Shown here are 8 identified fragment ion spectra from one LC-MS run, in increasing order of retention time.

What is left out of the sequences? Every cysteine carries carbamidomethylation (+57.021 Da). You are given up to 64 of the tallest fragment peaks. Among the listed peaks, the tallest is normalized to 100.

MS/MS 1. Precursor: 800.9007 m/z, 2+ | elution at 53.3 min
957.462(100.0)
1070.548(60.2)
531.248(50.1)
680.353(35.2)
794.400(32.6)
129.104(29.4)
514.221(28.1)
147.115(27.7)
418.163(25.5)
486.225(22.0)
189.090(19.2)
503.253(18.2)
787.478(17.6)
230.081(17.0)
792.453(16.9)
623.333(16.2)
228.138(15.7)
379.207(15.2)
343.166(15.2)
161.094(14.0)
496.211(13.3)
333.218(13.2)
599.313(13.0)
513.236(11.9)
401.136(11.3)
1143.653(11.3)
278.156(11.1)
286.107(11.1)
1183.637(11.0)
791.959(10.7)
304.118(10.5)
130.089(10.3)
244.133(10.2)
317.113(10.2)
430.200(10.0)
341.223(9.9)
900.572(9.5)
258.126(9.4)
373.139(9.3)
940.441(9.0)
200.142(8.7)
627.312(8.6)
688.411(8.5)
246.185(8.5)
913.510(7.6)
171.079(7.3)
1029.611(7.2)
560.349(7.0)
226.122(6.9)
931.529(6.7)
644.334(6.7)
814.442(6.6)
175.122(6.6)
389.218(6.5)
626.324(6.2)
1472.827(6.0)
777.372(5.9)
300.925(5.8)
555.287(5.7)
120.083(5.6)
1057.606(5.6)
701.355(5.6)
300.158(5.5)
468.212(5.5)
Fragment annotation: [(957.462, "y8"), (1070.548, "y9"), (531.248, "b5"), (680.353, "y6"), (794.400, "y7"), (129.104, "y1-H2O"), (514.221, "b5-NH3"), (147.115, "y1"), (418.163, "b4"), (189.090, "b2"), (503.253, "a5"), (230.081, "internal DN"), (623.333, "y5"), (228.138, "internal NL"), (379.207, "y3"), (343.166, "internal DNL"), (161.094, "a2"), (513.236, "b5-H2O"), (401.136, "b4-NH3"), (278.156, "y2"), (286.107, "b3-H2O"), (1183.637, "y10"), (304.118, "b3"), (130.089, "y1-NH3"), (317.113, "internal SDN"), (430.200, "internal SDNL"), (341.223, "internal NLI"), (940.441, "y8-NH3"), (200.142, "internal NL-CO"), (627.312, "b6-NH3"), (171.079, "b2-H2O"), (644.334, "b6"), (626.324, "b6-H2O"), (777.372, "y7-NH3"), (120.083, "imm. F")]
Leading candidate: TSDNLIYNGPFTMK (prob. 0.99)
Modifications: none
Error: +16.6 ppm
Protein's organism: Brochothrix thermosphacta
Probably co-isolated: KDTLNEIVQNLSVK (2+, m/z 800.96): b2 244.133, y2 246.185, y3 333.218, y5 560.349, y6 688.411, b6 701.355, y7 787.478, b7 814.442, b8 913.510, y9 1029.611, y10 1143.653

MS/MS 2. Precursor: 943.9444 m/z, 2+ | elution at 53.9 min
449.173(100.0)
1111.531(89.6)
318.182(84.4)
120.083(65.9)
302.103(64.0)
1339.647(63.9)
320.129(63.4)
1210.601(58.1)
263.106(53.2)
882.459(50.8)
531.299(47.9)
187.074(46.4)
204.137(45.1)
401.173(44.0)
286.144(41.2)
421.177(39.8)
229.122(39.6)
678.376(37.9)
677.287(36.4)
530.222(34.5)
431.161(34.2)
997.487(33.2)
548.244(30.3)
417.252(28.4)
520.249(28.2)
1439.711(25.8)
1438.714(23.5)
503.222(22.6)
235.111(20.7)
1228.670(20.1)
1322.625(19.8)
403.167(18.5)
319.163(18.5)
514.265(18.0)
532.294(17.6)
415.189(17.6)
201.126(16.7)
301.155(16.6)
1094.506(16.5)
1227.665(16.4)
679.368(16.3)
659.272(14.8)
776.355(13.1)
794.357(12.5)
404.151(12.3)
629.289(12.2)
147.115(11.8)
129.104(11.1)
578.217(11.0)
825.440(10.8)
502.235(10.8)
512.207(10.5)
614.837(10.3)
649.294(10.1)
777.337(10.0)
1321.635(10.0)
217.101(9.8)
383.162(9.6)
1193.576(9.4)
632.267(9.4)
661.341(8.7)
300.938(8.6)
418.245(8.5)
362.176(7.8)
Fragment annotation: [(449.173, "b4"), (1111.531, "y10"), (318.182, "y3"), (120.083, "imm. F"), (302.103, "internal DGE"), (1339.647, "y12"), (320.129, "b3"), (1210.601, "y11"), (263.106, "b2"), (882.459, "y8"), (531.299, "y5"), (187.074, "internal GE"), (204.137, "y2"), (401.173, "internal DGEV"), (286.144, "internal GEV"), (421.177, "a4"), (229.122, "internal EV"), (677.287, "b6"), (431.161, "b4-H2O"), (997.487, "y9"), (548.244, "b5"), (417.252, "y4"), (520.249, "a5"), (1439.711, "y13 isotope"), (1438.714, "y13"), (235.111, "a2"), (1322.625, "y12-NH3"), (514.265, "y5-NH3"), (415.189, "internal GEVE"), (201.126, "internal EV-CO"), (301.155, "y3-NH3"), (1094.506, "y10-NH3"), (659.272, "b6-H2O"), (776.355, "b7"), (147.115, "y1"), (129.104, "y1-H2O"), (825.440, "y7"), (649.294, "a6"), (1321.635, "y12-H2O"), (1193.576, "y11-NH3"), (661.341, "y6-NH3")]
Leading candidate: FDGEVEVNDGFFNVNGK (prob. 0.99)
Modifications: none
Error: +13.8 ppm

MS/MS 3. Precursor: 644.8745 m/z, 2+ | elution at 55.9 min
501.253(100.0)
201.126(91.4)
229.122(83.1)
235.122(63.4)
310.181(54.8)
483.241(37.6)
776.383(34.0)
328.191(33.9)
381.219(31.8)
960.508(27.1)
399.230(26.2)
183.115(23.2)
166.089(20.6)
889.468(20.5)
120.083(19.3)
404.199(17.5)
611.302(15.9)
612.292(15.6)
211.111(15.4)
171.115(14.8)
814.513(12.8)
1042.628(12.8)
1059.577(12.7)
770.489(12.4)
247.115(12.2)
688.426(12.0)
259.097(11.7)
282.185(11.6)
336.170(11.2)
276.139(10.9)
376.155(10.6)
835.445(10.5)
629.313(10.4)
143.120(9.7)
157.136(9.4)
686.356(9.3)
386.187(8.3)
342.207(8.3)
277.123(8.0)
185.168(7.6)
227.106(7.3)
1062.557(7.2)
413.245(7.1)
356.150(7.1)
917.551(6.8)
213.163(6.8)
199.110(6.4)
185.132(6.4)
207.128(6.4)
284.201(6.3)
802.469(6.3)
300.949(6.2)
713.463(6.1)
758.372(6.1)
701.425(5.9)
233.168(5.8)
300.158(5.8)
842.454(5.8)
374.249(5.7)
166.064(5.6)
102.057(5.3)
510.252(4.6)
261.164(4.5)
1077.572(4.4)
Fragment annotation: [(183.115, "b2-CH4SO"), (814.513, "y7"), (1042.628, "y9"), (247.115, "b2"), (376.155, "b3"), (342.207, "y6-H2O(2+)"), (701.425, "y6"), (374.249, "y3"), (102.057, "imm. E")]
Leading candidate: VM(+15.99)EVLDLVNLK (prob. 0.90)
Modifications: oxidation on M2
Error: +18.3 ppm
Protein's organism: Brochothrix thermosphacta

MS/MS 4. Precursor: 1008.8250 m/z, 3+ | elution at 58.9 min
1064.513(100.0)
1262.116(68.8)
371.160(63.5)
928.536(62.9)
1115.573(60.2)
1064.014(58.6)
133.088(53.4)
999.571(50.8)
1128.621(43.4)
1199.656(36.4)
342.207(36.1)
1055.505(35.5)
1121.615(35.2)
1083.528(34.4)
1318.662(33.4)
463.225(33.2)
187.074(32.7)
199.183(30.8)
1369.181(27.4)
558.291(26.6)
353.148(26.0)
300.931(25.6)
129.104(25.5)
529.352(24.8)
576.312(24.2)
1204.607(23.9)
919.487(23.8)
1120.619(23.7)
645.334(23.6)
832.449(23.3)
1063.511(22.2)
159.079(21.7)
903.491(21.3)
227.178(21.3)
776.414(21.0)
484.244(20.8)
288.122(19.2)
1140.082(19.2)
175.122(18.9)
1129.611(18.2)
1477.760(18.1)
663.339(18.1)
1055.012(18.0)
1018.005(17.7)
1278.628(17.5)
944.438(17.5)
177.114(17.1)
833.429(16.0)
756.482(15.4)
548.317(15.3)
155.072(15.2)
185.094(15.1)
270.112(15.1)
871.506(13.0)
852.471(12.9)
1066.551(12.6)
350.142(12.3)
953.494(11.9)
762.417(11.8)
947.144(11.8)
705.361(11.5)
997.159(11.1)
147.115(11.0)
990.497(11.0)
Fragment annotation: [(1262.116, "y21(2+)"), (371.160, "b4-H2O"), (1115.573, "y10"), (1083.528, "y18(2+)"), (1318.662, "y22(2+)"), (187.074, "b2"), (1369.181, "y23(2+)"), (558.291, "y10(2+)"), (129.104, "y1-H2O"), (1204.607, "y20(2+)"), (832.449, "y7"), (159.079, "a2"), (903.491, "y8"), (484.244, "b5-H2O"), (288.122, "b3"), (1140.082, "y19(2+)"), (1018.005, "y17(2+)"), (1278.628, "y11"), (270.112, "b3-H2O"), (953.494, "y16(2+)"), (147.115, "y1")]
Leading candidate: DATTLDELMEQLEEKYPDAPKEETTK (prob. 0.99)
Modifications: none
Error: +12.0 ppm

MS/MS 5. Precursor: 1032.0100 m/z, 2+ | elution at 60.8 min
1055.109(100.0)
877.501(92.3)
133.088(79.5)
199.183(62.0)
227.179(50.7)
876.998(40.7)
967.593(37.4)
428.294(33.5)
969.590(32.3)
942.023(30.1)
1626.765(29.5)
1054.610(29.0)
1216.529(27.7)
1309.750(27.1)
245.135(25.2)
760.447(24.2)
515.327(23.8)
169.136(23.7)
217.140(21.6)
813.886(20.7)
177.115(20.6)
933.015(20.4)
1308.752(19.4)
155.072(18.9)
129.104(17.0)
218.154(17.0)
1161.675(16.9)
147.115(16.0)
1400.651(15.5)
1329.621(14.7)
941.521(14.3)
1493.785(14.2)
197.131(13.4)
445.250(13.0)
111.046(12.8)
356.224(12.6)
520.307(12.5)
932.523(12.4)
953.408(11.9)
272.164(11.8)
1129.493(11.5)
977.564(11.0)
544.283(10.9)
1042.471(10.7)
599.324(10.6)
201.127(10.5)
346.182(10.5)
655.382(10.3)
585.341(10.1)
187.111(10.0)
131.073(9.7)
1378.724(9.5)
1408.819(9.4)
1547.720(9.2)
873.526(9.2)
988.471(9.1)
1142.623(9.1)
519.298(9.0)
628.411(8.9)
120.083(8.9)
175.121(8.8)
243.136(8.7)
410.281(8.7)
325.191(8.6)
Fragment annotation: [(1216.529, "y10"), (245.135, "b2"), (217.140, "a2"), (129.104, "y1-H2O"), (147.115, "y1"), (1400.651, "y12"), (1329.621, "y11"), (1129.493, "y9"), (544.283, "y4"), (1042.471, "y8"), (1547.720, "y13"), (120.083, "imm. F")]
Leading candidate: IMLGTFALSSGYYDAYYK (prob. 0.90)
Modifications: none
Error: +14.4 ppm
Protein's organism: Brochothrix thermosphacta

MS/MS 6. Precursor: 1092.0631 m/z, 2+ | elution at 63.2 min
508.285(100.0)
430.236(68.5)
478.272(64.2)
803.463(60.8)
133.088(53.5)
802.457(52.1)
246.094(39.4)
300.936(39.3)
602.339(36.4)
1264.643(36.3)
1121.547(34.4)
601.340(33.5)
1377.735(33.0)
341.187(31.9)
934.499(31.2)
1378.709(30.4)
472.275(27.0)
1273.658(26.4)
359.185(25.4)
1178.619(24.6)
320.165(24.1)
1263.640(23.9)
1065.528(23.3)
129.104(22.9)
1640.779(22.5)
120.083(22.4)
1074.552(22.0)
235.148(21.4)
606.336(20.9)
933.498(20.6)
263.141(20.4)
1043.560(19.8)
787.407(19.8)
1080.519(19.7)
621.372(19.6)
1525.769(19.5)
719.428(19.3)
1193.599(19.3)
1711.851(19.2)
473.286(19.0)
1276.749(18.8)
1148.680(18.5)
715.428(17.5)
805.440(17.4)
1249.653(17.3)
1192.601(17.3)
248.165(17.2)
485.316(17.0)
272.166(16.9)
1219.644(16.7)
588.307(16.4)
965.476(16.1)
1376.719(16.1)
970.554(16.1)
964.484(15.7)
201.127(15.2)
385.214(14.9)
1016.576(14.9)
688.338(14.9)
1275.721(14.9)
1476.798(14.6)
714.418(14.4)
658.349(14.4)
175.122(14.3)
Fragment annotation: [(508.285, "y4"), (341.187, "b4-H2O"), (1378.709, "y11"), (472.275, "b5"), (1178.619, "y9"), (1065.528, "y8"), (129.104, "y1-H2O"), (1640.779, "y13"), (120.083, "imm. F"), (787.407, "b8-H2O"), (621.372, "y5"), (1525.769, "y12"), (1711.851, "y14"), (1249.653, "y10"), (248.165, "y2"), (272.166, "b3"), (658.349, "b7")]
Leading candidate: TGLSLADFEALCFHLPYTK (prob. 0.99)
Modifications: only the fixed ones
Error: +15.9 ppm
Protein's organism: Brochothrix thermosphacta

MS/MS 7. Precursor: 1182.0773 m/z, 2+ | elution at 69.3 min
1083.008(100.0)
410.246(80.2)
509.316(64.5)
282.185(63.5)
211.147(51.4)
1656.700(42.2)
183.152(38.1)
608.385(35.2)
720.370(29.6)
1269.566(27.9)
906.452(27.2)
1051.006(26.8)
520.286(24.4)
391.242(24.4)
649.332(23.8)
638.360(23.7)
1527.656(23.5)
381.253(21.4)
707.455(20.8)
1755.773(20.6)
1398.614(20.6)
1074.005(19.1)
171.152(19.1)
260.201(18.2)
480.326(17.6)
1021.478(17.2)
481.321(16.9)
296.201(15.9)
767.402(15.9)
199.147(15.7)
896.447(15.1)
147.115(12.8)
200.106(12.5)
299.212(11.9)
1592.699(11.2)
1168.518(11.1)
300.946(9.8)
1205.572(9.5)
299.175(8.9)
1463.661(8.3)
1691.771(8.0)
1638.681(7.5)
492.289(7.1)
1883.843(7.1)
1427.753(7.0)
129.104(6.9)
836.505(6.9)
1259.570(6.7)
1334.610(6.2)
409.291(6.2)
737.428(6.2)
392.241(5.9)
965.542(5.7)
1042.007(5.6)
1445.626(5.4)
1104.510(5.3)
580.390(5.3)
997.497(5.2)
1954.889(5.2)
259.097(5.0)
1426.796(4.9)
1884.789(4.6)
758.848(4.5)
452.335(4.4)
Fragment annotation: [(1083.008, "y18(2+)"), (410.246, "internal PLAQ"), (509.316, "internal PLAQV"), (282.185, "internal PLA"), (211.147, "internal PL"), (1656.700, "y13"), (183.152, "internal PL-CO"), (608.385, "b6"), (720.370, "y6"), (1269.566, "y10"), (906.452, "y7"), (1051.006, "y18-CH4SO(2+)"), (520.286, "y4"), (391.242, "y3"), (649.332, "y5"), (638.360, "internal PLAQVE"), (1527.656, "y12"), (381.253, "internal VPLA"), (707.455, "b7"), (1755.773, "y14"), (1398.614, "y11"), (1074.005, "y18-H2O(2+)"), (171.152, "a2"), (260.201, "y2"), (480.326, "b5"), (1021.478, "y8"), (296.201, "b3"), (199.147, "b2"), (147.115, "y1"), (200.106, "internal AQ"), (1592.699, "y13-CH4SO"), (1168.518, "y9"), (1205.572, "y10-CH4SO"), (299.175, "internal AQV"), (1463.661, "y12-CH4SO"), (1691.771, "y14-CH4SO"), (1638.681, "y13-H2O"), (1883.843, "y15"), (129.104, "y1-H2O"), (836.505, "b8"), (1334.610, "y11-CH4SO"), (409.291, "b4"), (965.542, "b9"), (580.390, "a6"), (1954.889, "b17-H2O"), (259.097, "internal EE")]
Leading candidate: VVPLAQVEEETM(+15.99)DWAEEMLK (prob. 0.99)
Modifications: oxidation on M12
Error: +13.9 ppm
Protein's organism: Brochothrix thermosphacta

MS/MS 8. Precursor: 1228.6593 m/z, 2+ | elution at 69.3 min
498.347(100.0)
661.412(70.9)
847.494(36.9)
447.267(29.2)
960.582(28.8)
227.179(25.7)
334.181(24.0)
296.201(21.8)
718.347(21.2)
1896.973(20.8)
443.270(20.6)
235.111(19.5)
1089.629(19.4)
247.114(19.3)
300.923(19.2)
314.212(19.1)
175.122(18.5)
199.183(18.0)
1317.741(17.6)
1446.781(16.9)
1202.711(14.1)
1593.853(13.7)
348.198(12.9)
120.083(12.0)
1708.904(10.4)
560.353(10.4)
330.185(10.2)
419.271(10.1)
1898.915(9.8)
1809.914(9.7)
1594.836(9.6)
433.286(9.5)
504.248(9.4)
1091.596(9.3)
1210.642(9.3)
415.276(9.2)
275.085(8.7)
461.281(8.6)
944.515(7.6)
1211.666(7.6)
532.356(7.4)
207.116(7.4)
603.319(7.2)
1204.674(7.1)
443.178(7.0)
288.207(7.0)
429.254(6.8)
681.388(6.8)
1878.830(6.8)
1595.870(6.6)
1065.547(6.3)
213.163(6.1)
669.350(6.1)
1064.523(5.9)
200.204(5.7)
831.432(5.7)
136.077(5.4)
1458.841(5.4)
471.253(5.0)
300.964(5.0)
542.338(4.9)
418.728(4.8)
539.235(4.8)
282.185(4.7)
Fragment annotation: [(498.347, "y4"), (661.412, "y5"), (847.494, "y6"), (447.267, "internal LSFV"), (960.582, "y7"), (227.179, "b2"), (334.181, "internal SFV"), (296.201, "b3-H2O"), (1896.973, "y15"), (443.270, "b4-H2O"), (235.111, "internal SF"), (1089.629, "y8"), (314.212, "b3"), (175.122, "y1"), (199.183, "a2"), (1317.741, "y10"), (1446.781, "y11"), (1202.711, "y9"), (1593.853, "y12"), (348.198, "internal LSF"), (120.083, "imm. F"), (560.353, "b5"), (330.185, "internal LSF-H2O"), (433.286, "a4"), (461.281, "b4"), (532.356, "a5"), (207.116, "internal SF-CO"), (288.207, "y2"), (136.077, "imm. Y"), (471.253, "internal DLEL"), (542.338, "b5-H2O")]
Leading candidate: ILSFVSTDFEDLELWYPILR (prob. 0.99)
Modifications: none
Error: +14.9 ppm
Protein's organism: Brochothrix thermosphacta

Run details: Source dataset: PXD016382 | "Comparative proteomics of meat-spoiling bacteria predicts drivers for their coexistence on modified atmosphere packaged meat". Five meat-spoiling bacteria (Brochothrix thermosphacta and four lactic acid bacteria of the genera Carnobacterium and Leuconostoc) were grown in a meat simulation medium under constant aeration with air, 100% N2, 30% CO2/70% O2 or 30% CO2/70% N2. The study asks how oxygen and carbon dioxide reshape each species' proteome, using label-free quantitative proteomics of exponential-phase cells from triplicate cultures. The sample: material: bacterial cells; medium: meat simulation medium; time: exponential growth phase. Digested with trypsin. Fragment spectra were generated by HCD and measured on Q Exactive HF-X.